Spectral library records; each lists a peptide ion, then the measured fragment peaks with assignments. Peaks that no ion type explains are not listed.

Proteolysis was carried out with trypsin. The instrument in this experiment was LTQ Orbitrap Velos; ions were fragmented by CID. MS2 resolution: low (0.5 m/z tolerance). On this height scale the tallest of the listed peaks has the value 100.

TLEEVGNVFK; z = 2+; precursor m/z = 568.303
187.1/18% <a2>
215.1/16% <b2>
294.1/12% <y2>
344.2/7% <b3>
393.3/5% <y3>
455.2/4% <b4-18>
461.2/8% <y8(2+)>
473.3/10% <b4>
507.3/7% <y4>
508.3/2% <y4 iso1>
544.3/5% <a5>
547.3/5% <y5-17>
554.2/7% <b5-18>
559.1/22% <p-18(2+)>
629.3/4% <b6>
646.4/2% <y6-17>
663.5/23% <y6>
664.5/6% <y6 iso1>
792.5/28% <y7>
793.5/8% <y7 iso1>
825.4/4% <b8-17>
842.5/7% <b8>
843.5/2% <b8 iso1>
903.5/3% <y8-18>
921.5/100% <y8>
922.5/30% <y8 iso1>
989.6/6% <b9>
ID confidence: secure

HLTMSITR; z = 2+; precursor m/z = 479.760
223.1/11% <a2>
251.1/32% <b2>
352.2/3% <b3>
465.4/4% <b4-18>
470.9/100% <p-18(2+)>
607.3/8% <y5>
608.3/2% <y5 iso1>
690.4/5% <y6-18>
691.5/2% <y6-18 iso1>
708.4/72% <y6>
709.4/21% <y6 iso1>
821.5/15% <y7>
822.5/5% <y7 iso1>
ID confidence: probable